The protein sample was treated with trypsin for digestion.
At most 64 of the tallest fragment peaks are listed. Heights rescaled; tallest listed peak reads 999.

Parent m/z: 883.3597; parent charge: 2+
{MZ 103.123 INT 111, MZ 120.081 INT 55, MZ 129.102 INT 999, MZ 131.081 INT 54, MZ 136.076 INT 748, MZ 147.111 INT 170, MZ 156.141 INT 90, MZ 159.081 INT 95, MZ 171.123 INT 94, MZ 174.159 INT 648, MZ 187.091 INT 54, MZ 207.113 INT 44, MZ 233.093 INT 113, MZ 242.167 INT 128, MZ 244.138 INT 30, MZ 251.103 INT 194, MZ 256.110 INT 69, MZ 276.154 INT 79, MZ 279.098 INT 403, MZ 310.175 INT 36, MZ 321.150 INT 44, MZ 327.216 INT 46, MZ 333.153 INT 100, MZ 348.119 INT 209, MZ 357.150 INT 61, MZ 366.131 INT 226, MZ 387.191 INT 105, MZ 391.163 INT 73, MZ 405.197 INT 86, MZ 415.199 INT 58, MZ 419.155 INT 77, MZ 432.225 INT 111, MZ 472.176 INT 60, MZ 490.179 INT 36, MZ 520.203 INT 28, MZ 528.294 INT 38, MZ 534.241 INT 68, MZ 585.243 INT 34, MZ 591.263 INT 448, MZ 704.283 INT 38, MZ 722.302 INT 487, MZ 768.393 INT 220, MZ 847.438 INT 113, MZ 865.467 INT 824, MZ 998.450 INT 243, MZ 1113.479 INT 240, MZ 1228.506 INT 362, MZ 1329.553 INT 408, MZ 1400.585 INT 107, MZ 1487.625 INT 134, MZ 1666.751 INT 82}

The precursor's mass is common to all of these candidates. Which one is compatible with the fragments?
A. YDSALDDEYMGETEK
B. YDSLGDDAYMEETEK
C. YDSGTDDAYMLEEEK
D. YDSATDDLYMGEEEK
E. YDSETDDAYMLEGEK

Choice D (YDSATDDLYMGEEEK).

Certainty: near certain
Annotation: 129.10: y1-H2O, 136.08: Imm-Y, 722.30: y6, 591.26: y5, 1329.55: y11, 279.10: b2, 1228.51: y10, 998.45: y8, 1113.48: y9, 366.13: b3, 348.12: b3-H2O, 251.10: a2, 147.11: y1, 1487.63: y13, 1400.59: y12, 387.19: y3-H2O, 405.20: y3, 276.15: y2, 419.16: b4-H2O, 534.24: y4, 520.20: b5-H2O